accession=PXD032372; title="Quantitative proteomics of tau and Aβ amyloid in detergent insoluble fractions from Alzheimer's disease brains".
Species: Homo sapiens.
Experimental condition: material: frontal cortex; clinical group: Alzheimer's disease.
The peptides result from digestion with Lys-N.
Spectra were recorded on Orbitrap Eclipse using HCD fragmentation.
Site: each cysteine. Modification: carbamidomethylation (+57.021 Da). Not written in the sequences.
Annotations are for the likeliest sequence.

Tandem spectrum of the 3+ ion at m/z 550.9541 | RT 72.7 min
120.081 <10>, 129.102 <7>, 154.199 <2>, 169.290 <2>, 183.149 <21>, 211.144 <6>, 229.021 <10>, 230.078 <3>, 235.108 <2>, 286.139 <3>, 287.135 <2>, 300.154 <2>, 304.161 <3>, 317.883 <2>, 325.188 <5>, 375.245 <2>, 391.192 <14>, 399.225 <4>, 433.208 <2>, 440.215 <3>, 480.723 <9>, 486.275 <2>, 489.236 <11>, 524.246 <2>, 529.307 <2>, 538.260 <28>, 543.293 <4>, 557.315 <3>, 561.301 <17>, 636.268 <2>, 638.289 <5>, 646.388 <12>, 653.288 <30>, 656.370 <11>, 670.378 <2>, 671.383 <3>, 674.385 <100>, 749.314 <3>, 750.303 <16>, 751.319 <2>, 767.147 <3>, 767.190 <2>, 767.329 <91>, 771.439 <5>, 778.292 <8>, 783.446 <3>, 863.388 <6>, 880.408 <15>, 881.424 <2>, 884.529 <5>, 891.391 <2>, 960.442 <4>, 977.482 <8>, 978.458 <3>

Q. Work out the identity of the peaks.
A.
- 304.161: y2 +RE
- 391.192: y3 +S
- 538.260: y4 +F
- 653.288: y5 +D
- 767.329: y6 +N
- 880.408: y7 +I
- 489.236: y8++ +P
- 561.301: b5
- 674.385: b6 +L
- 771.439: b7 +P
- 884.529: b8 +I
- 287.135: y2-NH3
- 749.314: y6-H2O
- 750.303: y6-NH3
- 863.388: y7-NH3
- 960.442: y8-NH3
- 480.723: y8-NH3++
- 486.275: b4-H2O
- 543.293: b5-H2O
- 656.370: b6-H2O
- 646.388: a6
- 183.149: internal LP-CO
- 211.144: internal LP
- 230.078: internal ND
- 235.108: internal FS
- 286.139: internal VEG
- 300.154: internal EGL
- 325.188: internal PIN
- 399.225: internal VEGL
- 433.208: internal FVEG
- 440.215: internal PIND
- 120.081: F immonium

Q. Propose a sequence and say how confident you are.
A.
* KFVEGLPINDFSRE	99%

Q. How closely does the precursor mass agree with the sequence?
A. Taking 550.9544 as the calculated m/z, the error equals -0.5 ppm.

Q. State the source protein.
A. Malate dehydrogenase, cytoplasmic (MDH1, P40925), residues 298 to 311.

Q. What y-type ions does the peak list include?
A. y2, y3, y4, y5, y6, y7 and y8.